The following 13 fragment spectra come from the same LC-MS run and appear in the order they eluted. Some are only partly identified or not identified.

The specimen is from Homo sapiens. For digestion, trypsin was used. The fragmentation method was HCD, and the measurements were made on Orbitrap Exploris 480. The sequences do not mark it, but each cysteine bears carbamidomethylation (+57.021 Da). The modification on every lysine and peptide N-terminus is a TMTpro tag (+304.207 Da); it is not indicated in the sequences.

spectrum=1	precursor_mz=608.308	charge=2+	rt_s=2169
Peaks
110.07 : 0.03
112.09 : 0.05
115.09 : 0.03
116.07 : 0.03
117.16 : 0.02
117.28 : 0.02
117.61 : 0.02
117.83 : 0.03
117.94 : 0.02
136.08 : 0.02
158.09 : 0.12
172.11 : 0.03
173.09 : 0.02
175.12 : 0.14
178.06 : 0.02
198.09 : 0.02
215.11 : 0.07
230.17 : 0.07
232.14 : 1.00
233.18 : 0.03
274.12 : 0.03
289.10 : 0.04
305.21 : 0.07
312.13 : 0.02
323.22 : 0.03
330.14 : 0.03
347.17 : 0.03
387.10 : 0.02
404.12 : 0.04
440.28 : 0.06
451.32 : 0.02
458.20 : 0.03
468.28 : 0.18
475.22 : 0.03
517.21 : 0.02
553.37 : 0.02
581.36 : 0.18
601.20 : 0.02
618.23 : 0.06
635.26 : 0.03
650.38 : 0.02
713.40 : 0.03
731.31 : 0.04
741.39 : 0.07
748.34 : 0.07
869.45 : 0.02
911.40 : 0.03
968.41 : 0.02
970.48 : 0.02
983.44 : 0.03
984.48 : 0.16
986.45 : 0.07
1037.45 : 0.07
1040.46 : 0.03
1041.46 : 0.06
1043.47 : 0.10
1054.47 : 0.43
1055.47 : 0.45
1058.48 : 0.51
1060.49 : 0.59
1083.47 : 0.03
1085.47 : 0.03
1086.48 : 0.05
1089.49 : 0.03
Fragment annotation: 175.12 = y1, 232.14 = y2, 347.17 = y3, 475.22 = y4, 635.26 = y5, 748.34 = y6, 468.28 = b1, 581.36 = b2, 741.39 = b3, 869.45 = b4, 984.48 = b5, 158.09 = y1-NH3, 215.11 = y2-NH3, 330.14 = y3-NH3, 458.20 = y4-NH3, 618.23 = y5-NH3, 731.31 = y6-NH3, 440.28 = a1, 553.37 = a2, 713.40 = a3, 274.12 = int(LC), 289.10 = int(CQ), 404.12 = int(CQN[+0.9840]), 517.21 = int(LCQN[+0.9840]), 112.09 = imm. R-NH3, 136.08 = imm. Y, 305.21 = intact tag
Best candidate: YLCQN[+0.9840]GR, probability 99%

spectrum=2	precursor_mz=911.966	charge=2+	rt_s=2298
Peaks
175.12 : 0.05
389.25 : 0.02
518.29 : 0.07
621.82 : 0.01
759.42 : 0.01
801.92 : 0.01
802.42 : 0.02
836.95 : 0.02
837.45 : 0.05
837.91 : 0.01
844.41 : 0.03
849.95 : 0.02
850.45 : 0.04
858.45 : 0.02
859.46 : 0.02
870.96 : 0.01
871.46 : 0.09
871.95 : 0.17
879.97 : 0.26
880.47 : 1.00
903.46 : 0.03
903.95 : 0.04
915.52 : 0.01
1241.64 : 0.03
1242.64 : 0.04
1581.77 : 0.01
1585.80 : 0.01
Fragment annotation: 175.12 = y1, 389.25 = y3, 518.29 = y4, 844.41 = y8, 1242.64 = y11, 621.82 = y11++, 759.42 = b4-CH4SO, 915.52 = b5-CH4SO, 1241.64 = b9-CH4SO, 879.97 = parent-CH4SO++, 903.46 = parent-NH3++, 903.95 = parent-NH3++ iso1
Best candidate: M[+15.9949]ELERPGGN[+0.9840]EITR, probability 85%

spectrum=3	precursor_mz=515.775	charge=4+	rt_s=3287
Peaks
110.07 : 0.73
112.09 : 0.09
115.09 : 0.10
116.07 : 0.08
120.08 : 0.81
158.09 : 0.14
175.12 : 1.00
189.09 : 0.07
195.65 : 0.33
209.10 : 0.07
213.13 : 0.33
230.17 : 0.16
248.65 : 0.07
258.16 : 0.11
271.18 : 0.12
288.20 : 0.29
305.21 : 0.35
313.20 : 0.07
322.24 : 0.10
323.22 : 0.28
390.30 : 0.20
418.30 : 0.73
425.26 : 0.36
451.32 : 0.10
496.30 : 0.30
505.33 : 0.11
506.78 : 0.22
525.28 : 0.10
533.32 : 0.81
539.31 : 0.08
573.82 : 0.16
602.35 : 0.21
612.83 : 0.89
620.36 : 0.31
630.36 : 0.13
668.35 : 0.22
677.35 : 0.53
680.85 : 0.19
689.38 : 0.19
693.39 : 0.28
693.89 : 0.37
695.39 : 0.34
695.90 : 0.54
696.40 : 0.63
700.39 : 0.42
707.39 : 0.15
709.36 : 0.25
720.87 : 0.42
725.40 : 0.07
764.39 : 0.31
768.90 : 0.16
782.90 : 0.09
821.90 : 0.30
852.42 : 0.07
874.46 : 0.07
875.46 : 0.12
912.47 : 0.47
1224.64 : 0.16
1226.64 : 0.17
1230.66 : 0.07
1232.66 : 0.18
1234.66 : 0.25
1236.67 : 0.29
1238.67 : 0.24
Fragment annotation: 175.12 = y1, 288.20 = y2, 425.26 = y3, 213.13 = y3++, 496.30 = y4, 248.65 = y4++, 700.39 = y6, 912.47 = y8, 612.83 = y11++, 677.35 = y12++, 720.87 = y13++, 764.39 = y14++, 821.90 = y15++, 418.30 = b1, 533.32 = b2, 620.36 = b3, 707.39 = b4, 680.85 = b10++, 709.36 = b11++, 782.90 = b12++, 158.09 = y1-NH3, 271.18 = y2-NH3, 668.35 = y12-H2O++, 602.35 = b3-H2O, 689.38 = b4-H2O, 390.30 = a1, 505.33 = a2, 209.10 = int(AH), 313.20 = int(GVR), 110.07 = imm. H, 112.09 = imm. R-NH3, 120.08 = imm. F, 305.21 = intact tag
Best candidate: IDSSEGVRPDGFAHIR, probability 99%

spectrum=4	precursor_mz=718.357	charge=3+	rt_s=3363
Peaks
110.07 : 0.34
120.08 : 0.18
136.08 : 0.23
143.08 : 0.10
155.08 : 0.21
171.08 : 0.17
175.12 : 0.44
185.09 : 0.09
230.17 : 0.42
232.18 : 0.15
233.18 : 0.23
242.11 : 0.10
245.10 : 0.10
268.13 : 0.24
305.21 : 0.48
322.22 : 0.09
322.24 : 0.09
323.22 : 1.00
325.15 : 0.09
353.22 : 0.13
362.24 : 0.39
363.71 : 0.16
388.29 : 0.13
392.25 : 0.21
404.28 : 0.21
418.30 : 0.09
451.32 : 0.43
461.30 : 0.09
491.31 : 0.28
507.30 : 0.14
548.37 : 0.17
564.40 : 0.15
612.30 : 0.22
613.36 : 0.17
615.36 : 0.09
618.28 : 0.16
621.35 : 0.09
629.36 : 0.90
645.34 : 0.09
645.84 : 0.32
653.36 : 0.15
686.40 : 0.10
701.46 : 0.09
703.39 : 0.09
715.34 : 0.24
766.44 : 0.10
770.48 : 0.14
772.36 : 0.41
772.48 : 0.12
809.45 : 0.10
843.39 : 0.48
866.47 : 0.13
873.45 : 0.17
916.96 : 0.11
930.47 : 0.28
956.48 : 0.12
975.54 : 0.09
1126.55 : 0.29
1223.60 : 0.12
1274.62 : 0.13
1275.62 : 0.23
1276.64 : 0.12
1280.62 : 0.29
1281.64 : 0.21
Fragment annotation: 175.12 = y1, 618.28 = y6, 715.34 = y7, 772.36 = y8, 843.39 = y9, 956.48 = y10, 1126.55 = y12, 1223.60 = y13, 612.30 = y13++, 1280.62 = y14, 362.24 = b1, 629.36 = b4, 873.45 = b6, 930.47 = b7, 809.45 = b6-CH4SO, 866.47 = b7-CH4SO, 268.13 = int(PP[+15.9949]G), 325.15 = int(GPP[+15.9949]G), 305.21 = intact tag
Best candidate: GPP[+15.9949]GPM[+15.9949]GPP[+15.9949]GLAGPP[+15.9949]GESGR, probability 60%; alternatively GPP[+15.9949]GP[+15.9949]MGPP[+15.9949]GLAGPP[+15.9949]GESGR, probability 5%

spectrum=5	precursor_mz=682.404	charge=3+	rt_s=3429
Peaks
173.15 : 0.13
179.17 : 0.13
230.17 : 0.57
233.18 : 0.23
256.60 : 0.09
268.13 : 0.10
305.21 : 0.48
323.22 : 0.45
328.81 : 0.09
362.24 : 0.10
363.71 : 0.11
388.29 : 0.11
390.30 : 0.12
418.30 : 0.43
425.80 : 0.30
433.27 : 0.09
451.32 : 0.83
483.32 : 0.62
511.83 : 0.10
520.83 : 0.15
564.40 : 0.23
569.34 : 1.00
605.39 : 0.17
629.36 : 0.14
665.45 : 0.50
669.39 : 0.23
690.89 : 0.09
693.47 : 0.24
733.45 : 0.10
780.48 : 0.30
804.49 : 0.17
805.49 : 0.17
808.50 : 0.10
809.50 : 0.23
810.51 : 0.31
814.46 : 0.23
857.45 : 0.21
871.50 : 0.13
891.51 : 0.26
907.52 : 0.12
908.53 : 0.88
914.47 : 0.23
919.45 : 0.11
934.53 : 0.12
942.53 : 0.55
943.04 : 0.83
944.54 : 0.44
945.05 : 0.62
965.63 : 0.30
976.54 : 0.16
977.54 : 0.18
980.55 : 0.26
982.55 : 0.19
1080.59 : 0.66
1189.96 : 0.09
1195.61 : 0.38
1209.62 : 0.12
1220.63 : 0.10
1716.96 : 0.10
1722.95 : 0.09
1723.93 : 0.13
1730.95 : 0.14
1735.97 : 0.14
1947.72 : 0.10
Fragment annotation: 451.32 = y1, 564.40 = y2, 665.45 = y3, 780.48 = y4, 908.53 = y5, 1080.59 = y7, 1195.61 = y8, 814.46 = y9++, 418.30 = b1, 425.80 = b2++, 965.63 = b3, 483.32 = b3++, 511.83 = b4++, 569.34 = b5++, 690.89 = b7++, 891.51 = y5-NH3, 390.30 = a1, 305.21 = intact tag
Best candidate: IKN[+0.9840]GDQDTLK, probability 99%

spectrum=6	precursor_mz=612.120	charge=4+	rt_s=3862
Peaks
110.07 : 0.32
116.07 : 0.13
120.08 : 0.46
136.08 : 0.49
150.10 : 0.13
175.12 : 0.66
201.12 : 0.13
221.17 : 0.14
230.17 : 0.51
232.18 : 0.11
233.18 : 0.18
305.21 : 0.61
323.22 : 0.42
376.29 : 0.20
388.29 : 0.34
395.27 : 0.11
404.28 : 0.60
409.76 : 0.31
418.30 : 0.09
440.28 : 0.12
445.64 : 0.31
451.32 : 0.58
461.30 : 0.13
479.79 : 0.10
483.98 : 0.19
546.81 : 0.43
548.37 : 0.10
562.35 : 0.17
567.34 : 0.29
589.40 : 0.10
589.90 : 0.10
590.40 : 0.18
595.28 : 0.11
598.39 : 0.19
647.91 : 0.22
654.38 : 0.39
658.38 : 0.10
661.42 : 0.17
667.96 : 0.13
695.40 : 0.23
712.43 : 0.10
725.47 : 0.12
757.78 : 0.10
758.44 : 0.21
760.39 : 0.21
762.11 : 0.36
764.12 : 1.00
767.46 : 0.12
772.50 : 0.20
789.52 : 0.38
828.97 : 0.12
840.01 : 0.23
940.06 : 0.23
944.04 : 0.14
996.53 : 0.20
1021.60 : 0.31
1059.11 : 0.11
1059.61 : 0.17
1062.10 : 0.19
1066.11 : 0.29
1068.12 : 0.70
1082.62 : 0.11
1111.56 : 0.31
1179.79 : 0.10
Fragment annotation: -
Best candidate: no reliable match

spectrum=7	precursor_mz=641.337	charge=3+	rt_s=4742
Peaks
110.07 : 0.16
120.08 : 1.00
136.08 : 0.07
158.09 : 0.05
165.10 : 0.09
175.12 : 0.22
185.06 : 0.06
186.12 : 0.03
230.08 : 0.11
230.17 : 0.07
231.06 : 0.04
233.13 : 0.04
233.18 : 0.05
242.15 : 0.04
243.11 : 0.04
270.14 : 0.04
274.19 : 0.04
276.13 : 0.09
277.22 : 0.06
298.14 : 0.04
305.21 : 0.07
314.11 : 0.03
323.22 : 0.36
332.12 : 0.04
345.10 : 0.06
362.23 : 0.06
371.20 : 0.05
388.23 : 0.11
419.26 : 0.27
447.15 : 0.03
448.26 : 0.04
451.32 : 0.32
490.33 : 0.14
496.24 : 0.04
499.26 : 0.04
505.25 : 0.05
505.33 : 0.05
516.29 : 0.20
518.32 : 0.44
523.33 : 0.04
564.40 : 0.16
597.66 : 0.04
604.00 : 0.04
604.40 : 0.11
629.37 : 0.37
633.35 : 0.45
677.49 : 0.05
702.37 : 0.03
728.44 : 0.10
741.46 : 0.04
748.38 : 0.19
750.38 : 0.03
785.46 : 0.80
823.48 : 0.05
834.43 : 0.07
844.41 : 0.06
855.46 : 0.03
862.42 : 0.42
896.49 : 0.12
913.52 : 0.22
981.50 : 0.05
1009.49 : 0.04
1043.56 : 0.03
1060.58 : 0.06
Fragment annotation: 175.12 = y1, 274.19 = y2, 388.23 = y3, 516.29 = y4, 629.37 = y5, 728.44 = y6, 785.46 = y7, 913.52 = y8, 1060.58 = y9, 362.23 = b1, 419.26 = b2, 518.32 = b3, 633.35 = b4, 748.38 = b5, 862.42 = b6, 1009.49 = b7, 158.09 = y1-NH3, 371.20 = y3-NH3, 499.26 = y4-NH3, 896.49 = y8-NH3, 1043.56 = y9-NH3, 844.41 = b6-H2O, 490.33 = a3, 834.43 = a6, 981.50 = a7, 230.08 = int(DN), 231.06 = int(N[+0.9840]D), 242.15 = int(LQ), 243.11 = int(QN), 276.13 = int(FQ), 345.10 = int(N[+0.9840]DN), 120.08 = imm. F, 305.21 = intact tag
Best candidate: GGVN[+0.9840]DNFQGVLQNVR, probability 99%

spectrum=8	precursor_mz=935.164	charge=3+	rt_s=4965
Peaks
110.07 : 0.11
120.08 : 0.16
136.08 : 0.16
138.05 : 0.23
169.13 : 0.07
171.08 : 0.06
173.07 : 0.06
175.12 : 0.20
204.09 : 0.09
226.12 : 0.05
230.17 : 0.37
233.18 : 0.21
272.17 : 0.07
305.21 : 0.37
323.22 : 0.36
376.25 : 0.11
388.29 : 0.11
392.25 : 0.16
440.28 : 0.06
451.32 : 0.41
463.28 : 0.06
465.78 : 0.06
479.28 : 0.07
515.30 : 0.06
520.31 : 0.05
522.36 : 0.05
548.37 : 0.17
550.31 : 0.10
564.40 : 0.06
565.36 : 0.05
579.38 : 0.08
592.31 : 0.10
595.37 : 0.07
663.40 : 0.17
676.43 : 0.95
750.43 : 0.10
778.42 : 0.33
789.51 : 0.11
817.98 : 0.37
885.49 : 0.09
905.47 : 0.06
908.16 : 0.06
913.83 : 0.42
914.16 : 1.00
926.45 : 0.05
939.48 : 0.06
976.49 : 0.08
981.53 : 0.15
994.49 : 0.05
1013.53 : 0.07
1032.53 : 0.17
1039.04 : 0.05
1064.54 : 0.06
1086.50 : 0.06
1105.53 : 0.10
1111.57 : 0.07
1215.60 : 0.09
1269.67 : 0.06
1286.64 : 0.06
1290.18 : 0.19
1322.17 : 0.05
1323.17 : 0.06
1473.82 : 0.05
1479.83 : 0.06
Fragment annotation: 451.32 = y1, 522.36 = y2, 579.38 = y3, 676.43 = y4, 789.51 = y5, 817.98 = y12++, 1013.53 = y15++, 392.25 = b1, 479.28 = b2, 550.31 = b3, 663.40 = b4, 778.42 = b5, 1064.54 = b16++, 981.53 = y15-CH4SO++, 1105.53 = b8-CH4SO, 750.43 = a5, 913.83 = parent-CH4SO+++, 226.12 = int(PGA), 120.08 = imm. F, 305.21 = intact tag, 914.16 = parent-CH4SO+++ iso1
Best candidate: SSALDM[+15.9949]EN[+0.9840]FRTEVNVLPGAK, probability 90%; alternatively SSALDM[+15.9949]ENFRTEVN[+0.9840]VLPGAK, probability 5%

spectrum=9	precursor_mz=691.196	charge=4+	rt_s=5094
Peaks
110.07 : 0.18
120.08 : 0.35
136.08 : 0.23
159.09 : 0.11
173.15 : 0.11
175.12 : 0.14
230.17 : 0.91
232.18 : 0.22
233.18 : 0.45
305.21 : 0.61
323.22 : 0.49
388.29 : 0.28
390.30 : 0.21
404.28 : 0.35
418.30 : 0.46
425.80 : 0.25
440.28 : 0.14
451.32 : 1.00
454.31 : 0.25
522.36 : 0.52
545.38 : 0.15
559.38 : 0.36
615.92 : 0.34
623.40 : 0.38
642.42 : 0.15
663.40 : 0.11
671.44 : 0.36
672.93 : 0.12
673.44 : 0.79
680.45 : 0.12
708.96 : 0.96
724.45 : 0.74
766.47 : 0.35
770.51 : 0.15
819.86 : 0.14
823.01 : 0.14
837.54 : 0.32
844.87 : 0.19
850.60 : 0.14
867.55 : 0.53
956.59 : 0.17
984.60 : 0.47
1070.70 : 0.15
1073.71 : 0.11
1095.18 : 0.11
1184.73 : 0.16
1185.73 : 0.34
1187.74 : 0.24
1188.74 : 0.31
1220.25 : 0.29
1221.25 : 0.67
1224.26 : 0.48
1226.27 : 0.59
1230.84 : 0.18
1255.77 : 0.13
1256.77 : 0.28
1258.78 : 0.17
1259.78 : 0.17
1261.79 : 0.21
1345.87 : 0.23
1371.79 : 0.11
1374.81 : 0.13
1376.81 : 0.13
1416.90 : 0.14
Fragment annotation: 451.32 = y1, 522.36 = y2, 623.40 = y3, 724.45 = y4, 837.54 = y5, 984.60 = y6, 1416.90 = y7, 708.96 = y7++, 766.47 = y8++, 823.01 = y9++, 956.59 = y12++, 418.30 = b1, 850.60 = b2, 425.80 = b2++, 454.31 = b3++, 559.38 = b5++, 1230.84 = b6, 615.92 = b6++, 1345.87 = b7, 673.44 = b7++, 642.42 = b9+++, 390.30 = a1, 120.08 = imm. F, 305.21 = intact tag
Best candidate: LKGPLLN[+0.9840]KFLTTAK, probability 99%

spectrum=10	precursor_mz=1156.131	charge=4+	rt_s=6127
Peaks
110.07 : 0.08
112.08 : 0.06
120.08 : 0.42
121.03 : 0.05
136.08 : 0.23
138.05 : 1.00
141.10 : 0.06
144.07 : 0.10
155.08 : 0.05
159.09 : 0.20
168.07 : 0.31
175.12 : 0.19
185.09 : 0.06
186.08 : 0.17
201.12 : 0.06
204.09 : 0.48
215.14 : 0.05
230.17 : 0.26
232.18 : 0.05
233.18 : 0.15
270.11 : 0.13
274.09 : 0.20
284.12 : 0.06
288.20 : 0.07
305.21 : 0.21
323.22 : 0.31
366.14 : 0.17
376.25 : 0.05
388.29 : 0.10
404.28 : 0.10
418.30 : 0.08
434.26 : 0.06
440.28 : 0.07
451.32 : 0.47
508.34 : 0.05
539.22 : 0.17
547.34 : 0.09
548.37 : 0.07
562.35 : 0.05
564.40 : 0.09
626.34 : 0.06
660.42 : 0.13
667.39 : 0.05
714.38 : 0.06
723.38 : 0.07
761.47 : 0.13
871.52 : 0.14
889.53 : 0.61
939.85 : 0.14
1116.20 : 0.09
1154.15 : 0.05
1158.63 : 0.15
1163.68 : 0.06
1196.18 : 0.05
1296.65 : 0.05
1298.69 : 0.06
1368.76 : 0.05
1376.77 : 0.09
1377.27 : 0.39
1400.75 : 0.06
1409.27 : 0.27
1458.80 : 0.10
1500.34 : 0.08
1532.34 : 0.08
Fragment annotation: -
Best candidate: unidentified

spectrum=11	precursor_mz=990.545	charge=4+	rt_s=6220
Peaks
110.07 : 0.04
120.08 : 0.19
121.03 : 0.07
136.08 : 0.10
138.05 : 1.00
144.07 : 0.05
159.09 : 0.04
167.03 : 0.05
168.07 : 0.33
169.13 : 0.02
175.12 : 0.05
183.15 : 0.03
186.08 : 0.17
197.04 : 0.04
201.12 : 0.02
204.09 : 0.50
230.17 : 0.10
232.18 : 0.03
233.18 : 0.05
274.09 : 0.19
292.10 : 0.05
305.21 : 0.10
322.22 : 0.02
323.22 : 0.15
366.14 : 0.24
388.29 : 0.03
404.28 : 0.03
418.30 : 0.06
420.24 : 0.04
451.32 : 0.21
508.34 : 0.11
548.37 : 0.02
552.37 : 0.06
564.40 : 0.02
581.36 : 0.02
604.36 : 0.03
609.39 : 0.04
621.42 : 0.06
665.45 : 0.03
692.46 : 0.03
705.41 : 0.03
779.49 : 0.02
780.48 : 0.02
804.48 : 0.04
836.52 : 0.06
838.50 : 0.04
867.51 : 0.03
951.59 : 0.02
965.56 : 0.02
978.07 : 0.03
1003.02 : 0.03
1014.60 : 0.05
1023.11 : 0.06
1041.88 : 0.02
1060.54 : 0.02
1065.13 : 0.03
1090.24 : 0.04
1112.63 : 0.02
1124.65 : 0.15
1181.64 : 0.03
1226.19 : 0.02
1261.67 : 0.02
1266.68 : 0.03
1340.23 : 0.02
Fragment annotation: -
Best candidate: no confident match

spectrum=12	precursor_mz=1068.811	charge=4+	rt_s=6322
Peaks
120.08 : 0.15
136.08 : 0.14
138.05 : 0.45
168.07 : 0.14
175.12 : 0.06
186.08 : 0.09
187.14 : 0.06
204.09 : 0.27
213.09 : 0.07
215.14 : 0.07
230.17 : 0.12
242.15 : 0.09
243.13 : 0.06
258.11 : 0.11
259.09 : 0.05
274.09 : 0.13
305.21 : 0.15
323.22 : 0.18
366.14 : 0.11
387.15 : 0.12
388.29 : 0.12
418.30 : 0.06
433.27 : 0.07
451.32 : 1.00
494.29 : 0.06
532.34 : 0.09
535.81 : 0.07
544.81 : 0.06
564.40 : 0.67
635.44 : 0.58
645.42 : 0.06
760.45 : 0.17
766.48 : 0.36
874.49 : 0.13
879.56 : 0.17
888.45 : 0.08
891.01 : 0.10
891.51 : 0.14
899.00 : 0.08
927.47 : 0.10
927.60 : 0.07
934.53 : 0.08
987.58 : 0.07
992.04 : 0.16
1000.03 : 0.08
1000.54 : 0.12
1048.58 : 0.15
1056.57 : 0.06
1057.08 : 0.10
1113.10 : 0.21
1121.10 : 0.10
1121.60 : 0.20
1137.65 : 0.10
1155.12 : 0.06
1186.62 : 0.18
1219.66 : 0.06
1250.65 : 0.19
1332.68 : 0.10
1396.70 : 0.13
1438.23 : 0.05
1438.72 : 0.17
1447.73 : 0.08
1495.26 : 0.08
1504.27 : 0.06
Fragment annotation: 451.32 = y1, 564.40 = y2, 635.44 = y3, 766.48 = y4, 879.56 = y5, 1137.65 = y7, 433.27 = b1, 532.34 = b2, 645.42 = b3, 760.45 = b4, 874.49 = b5, 987.58 = b6, 1219.66 = b8, 891.01 = b10++, 934.53 = b11++, 992.04 = b12++, 1048.58 = b13++, 1113.10 = b14++, 1186.62 = b15++, 1250.65 = b16++, 1396.70 = b18++, 1438.23 = b19-H2O++, 1438.72 = b19-NH3++, 1495.26 = b20-NH3++, 187.14 = int(LT-CO), 215.14 = int(LT), 242.15 = int(LQ), 243.13 = int(LE), 258.11 = int(QE), 259.09 = int(EE), 387.15 = int(QEE), 136.08 = imm. Y, 305.21 = intact tag, 891.51 = b10++ iso1
Best candidate: QVLDNLTMEKSDLEM[+15.9949]QYETLQEELMALK picked at isotope +1, probability 95%

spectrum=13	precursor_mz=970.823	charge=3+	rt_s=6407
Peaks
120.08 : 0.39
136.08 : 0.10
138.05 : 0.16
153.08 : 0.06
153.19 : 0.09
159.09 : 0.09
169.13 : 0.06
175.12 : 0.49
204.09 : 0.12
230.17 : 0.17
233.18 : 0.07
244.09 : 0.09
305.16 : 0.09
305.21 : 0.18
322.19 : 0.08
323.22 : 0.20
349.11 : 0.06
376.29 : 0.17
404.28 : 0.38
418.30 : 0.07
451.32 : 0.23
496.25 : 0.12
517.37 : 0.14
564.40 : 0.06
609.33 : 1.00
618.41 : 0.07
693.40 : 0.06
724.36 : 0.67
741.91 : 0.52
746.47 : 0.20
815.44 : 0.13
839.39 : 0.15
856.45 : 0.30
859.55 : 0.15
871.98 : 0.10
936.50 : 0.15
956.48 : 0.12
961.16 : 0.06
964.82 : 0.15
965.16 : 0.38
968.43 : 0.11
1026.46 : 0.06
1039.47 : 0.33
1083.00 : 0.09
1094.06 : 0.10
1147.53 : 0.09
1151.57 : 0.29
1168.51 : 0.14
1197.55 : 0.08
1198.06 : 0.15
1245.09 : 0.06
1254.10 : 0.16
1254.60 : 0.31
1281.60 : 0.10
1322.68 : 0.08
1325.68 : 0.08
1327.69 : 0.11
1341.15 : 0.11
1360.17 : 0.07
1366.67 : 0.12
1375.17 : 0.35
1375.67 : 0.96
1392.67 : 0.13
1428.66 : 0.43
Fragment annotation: 175.12 = y1, 322.19 = y2, 496.25 = y4, 609.33 = y5, 724.36 = y6, 839.39 = y7, 968.43 = y8, 1039.47 = y9, 1168.51 = y10, 1281.60 = y11, 1428.66 = y12, 1026.46 = y18++, 1083.00 = y19++, 1197.55 = y21++, 1254.10 = y22++, 404.28 = b1, 517.37 = b2, 618.41 = b3, 746.47 = b4, 859.55 = b5, 305.16 = y2-NH3, 1245.09 = y22-H2O++, 376.29 = a1, 964.82 = parent-H2O+++, 965.16 = parent-NH3+++, 120.08 = imm. F, 305.21 = intact tag, 1198.06 = y21++ iso1, 1254.60 = y22++ iso1
Best candidate: VLTQIGTSIQDFIEAEDDLSSFR and a sodium ion in place of a proton (+21.982 Da), position not fixed by the fragments, probability 90%